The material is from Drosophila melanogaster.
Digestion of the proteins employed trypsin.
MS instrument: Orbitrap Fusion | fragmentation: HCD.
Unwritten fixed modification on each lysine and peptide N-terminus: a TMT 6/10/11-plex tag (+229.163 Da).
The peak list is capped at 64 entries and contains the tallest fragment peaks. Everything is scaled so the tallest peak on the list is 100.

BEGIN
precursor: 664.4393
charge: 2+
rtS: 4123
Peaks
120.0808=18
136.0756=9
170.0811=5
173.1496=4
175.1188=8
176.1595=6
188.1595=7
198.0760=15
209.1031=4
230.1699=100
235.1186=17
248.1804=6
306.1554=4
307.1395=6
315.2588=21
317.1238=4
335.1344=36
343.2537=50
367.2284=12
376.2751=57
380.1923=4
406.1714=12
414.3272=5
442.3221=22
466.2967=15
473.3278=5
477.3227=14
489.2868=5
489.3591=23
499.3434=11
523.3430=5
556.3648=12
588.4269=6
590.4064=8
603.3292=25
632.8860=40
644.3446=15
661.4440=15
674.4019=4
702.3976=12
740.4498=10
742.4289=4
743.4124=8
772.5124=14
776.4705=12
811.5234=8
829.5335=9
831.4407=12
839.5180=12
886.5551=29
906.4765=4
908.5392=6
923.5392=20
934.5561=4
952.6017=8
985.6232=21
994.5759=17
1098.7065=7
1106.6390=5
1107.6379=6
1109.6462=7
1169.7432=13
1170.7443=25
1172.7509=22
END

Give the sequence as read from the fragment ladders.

Neutral precursor mass: 1326.864 Da, from m/z 664.4393 at charge 2+.

y ions: C-terminus first, starting mass water plus a proton (19.018):
y1 376.2751: +357.2573 = K(+229.16)
y2 489.3591: +113.0840 = L/I
y3 588.4269: +99.0678 = V
y5 772.5124: +184.0855 = a gap, perhaps P + S
y6 829.5335: +57.0211 = G
y7 886.5551: +57.0216 = G
y8 985.6232: +99.0681 = V
Subtract the last y ion from the whole peptide (MH+): 342.25 = L/I with the terminal +229.16

b ions: N-terminus first, starting mass one proton (1.007):
b1 343.2537: +342.2464 = L/I with the terminal +229.16
b2 442.3221: +99.0684 = V
b3 499.3434: +57.0213 = G
b4 556.3648: +57.0214 = G
b6 740.4498: +184.0850 = a gap, perhaps P + S
b7 839.5180: +99.0682 = V
b8 952.6017: +113.0837 = L/I
How far from the last b ion to MH+ minus water? 357.26 = K(+229.16)

Putting the steps together: LVGG[184.0850 Da]VLK. This is not a full sequence. Mass does not tell L from I, so L stands for either.

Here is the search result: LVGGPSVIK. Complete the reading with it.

The gap of 184.0850 is PS, calculated 184.085.
Whole peptide: calculated 1326.864 Da, measured 1326.864.

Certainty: secure
Labelled peaks:
230.1699	intact tag
315.2588	a1
343.2537	b1
376.2751	y1
414.3272	a2
442.3221	b2
489.3591	y2
499.3434	b3
556.3648	b4
588.4269	y3
740.4498	b6
772.5124	y5
811.5234	y6-H2O
829.5335	y6
839.5180	b7
886.5551	y7
952.6017	b8
985.6232	y8